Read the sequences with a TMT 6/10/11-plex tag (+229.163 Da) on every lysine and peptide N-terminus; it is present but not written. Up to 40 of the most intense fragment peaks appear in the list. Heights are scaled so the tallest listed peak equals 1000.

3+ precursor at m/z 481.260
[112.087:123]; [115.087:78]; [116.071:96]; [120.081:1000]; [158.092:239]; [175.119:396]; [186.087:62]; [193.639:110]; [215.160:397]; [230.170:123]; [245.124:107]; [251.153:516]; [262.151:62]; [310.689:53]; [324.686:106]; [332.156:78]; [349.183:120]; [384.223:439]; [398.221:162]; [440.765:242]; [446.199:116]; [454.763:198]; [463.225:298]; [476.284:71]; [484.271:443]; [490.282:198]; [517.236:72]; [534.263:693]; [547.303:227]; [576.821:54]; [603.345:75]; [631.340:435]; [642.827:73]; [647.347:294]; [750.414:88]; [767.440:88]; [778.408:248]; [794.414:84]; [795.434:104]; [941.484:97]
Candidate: RDFFLANSSR
Estimated probability: 99%
Next best: nothing close
Modified residues: only the fixed ones
Matched intensity: 80%
Bonds covered: 9 of 9
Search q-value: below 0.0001
Precursor neutral mass: 1440.758 Da
Fragment assignments:
112.087 immonium R-NH3
120.081 immonium F
158.092 y1-NH3
175.119 y1
186.087 internal-AN
193.639 b1++
230.170 cleaved tag
245.124 y2-NH3
251.153 b2++
262.151 y2
324.686 b3++
332.156 y3-NH3
349.183 y3
398.221 b4++
446.199 y4-NH3
454.763 b5++
463.225 y4
484.271 b2-NH3
490.282 b6++
517.236 y5-NH3
534.263 y5
547.303 b7++
631.340 b3-NH3
647.347 y6
767.440 a4
778.408 b4-NH3
794.414 y7
795.434 b4
941.484 y8

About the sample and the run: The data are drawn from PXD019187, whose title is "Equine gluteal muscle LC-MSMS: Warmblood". The biological material was derived from Equus caballus. Experimental condition: strain: Warmblood; material: gluteus medius muscle; mixed groups: myofibrillar myopathy and control horses in one TMT10 set; extract: RIPA buffer protein extract, tryptic peptides. The protease used was trypsin. Analysis was carried out on Q Exactive HF.